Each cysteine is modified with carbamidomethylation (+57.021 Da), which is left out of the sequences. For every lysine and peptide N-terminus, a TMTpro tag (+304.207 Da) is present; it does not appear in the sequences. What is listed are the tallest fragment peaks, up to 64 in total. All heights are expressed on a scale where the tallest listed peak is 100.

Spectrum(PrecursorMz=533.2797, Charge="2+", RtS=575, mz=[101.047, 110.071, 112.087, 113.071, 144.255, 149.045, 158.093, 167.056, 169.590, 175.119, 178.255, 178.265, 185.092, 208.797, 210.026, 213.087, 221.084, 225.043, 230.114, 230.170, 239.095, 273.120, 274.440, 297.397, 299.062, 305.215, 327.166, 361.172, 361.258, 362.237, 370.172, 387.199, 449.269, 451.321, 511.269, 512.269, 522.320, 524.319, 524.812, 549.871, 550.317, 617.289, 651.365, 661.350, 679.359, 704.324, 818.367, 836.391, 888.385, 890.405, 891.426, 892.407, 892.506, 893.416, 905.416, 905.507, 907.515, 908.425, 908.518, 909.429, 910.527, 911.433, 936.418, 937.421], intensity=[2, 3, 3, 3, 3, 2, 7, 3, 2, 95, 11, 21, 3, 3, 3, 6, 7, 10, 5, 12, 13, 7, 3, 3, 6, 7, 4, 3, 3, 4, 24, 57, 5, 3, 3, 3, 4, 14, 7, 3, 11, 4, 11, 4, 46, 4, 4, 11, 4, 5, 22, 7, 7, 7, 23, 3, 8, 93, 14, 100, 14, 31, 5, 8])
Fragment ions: 175.119: y1, 387.199: y3, 617.289: y5, 704.324: y6, 362.237: b1, 449.269: b2, 550.317: b3, 679.359: b4, 158.093: y1-NH3, 273.120: y2-NH3, 370.172: y3-NH3, 661.350: b4-H2O, 522.320: a3, 651.365: a4, 112.087: immonium R-NH3, 305.215: cleaved tag
Best match: GSTEPDR
Probability: 98%
Mods: only the fixed ones
Formula: C37[13C]7H73N11[15N]2O17
Intensity explained: 35%
Protein match: N-acetylated-alpha-linked acidic dipeptidase 2 (Naalad2, Q9CZR2)
Position in protein: 354-360
Taxon: Mus musculus
Stretches of unproven order: P5-D6

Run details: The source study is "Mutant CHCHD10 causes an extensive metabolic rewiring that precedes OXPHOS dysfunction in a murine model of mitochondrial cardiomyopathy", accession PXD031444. Sample source (organism): Mus musculus. Sample conditions: material: heart. Digest: trypsin. Run on Orbitrap Fusion Lumos, fragmented with HCD.